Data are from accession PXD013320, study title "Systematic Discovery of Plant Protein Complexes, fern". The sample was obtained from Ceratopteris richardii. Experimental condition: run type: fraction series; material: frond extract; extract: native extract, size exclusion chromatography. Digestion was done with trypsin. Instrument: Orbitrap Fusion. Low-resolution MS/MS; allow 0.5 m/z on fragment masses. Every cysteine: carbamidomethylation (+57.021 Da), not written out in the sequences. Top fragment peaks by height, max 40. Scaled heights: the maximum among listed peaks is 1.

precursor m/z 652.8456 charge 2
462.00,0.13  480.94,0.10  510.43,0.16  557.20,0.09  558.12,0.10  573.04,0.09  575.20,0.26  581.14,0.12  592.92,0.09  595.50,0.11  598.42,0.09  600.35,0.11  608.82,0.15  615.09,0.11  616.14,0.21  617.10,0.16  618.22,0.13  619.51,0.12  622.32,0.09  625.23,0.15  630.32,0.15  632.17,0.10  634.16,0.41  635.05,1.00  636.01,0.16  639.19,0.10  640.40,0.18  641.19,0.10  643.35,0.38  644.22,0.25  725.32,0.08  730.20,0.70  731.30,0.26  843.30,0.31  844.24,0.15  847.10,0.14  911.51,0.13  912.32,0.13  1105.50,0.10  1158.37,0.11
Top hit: AEGGFLGADVIQK [fairly high]
Chemical formula: C58H93N15O19
Error: -0.4 ppm
Matched intensity: 33%
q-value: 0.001
Source protein: Aminomethyltransferase (KP509_22G062500, A0A8T2S6V1)
Residues: 312-324
Order not shown by the fragments: A1-F5, A8-Q12
Interpreted peaks:
462.00,0.13[b5]  480.94,0.10[none]  510.43,0.16[none]  557.20,0.09[b6-H2O]  558.12,0.10[none]  573.04,0.09[none]  575.20,0.26[b6]  581.14,0.12[none]  592.92,0.09[none]  595.50,0.11[none]  598.42,0.09[none]  600.35,0.11[none]  608.82,0.15[none]  615.09,0.11[none]  616.14,0.21[none]  617.10,0.16[none]  618.22,0.13[none]  619.51,0.12[none]  622.32,0.09[none]  625.23,0.15[none]  630.32,0.15[none]  632.17,0.10[b7]  634.16,0.41[none]  635.05,1.00[none]  636.01,0.16[none]  639.19,0.10[none]  640.40,0.18[none]  641.19,0.10[none]  643.35,0.38[prec-H2O++]  644.22,0.25[none]  725.32,0.08[none]  730.20,0.70[y7]  731.30,0.26[y7 isotope]  843.30,0.31[y8]  844.24,0.15[y8 isotope]  847.10,0.14[none]  911.51,0.13[none]  912.32,0.13[none]  1105.50,0.10[none]  1158.37,0.11[b12]